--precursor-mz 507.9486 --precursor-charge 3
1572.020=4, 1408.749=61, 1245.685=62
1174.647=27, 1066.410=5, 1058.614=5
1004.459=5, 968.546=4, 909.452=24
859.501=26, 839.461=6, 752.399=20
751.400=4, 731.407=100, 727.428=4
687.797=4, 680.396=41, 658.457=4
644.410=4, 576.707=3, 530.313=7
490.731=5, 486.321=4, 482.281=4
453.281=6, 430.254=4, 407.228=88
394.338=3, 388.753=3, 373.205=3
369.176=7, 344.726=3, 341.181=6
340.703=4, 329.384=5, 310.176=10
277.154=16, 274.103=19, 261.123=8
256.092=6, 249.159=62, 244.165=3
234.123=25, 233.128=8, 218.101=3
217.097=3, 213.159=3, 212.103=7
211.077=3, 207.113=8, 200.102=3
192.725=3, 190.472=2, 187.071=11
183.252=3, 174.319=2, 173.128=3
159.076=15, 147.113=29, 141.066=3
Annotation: 147.113 = y1+; 310.176 = y2+; 407.228 = y3+; 731.407 = y6+; 859.501 = y7+; 430.254 = y7++; 530.313 = y9++; 1174.647 = y10+; 1245.685 = y11+; 1408.749 = y12+; 277.154 = b2+; 249.159 = a2+; 159.076 = internal AD-CO; 187.071 = internal AD; 212.103 = internal PN; 233.128 = internal PY-CO; 256.092 = internal ADS-H2O; 261.123 = internal PY; 274.103 = internal ADS; 453.281 = internal LKPN
Proposed peptide: IYADSLKPNIPYK
Estimated confidence: very strong, 99%
Could also be: -
Modifications: none
Elemental formula: C72H112N16O20
Monoisotopic mass: 1520.8239 Da
Share of listed intensity explained: 70%
Bond coverage: 9 of 12
Measured neutral mass: 1520.824 Da

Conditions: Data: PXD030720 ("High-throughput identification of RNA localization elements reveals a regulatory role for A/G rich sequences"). Sample: Mus musculus. Sample details: material: RNA pull-down eluate from differentiated neuronal cell lysate; extract: desthiobiotinylated RNA affinity purification. The proteins underwent trypsin digestion. The instrument used was Q Exactive HF. Charge deconvolution was applied to those fragments whose charge was readable.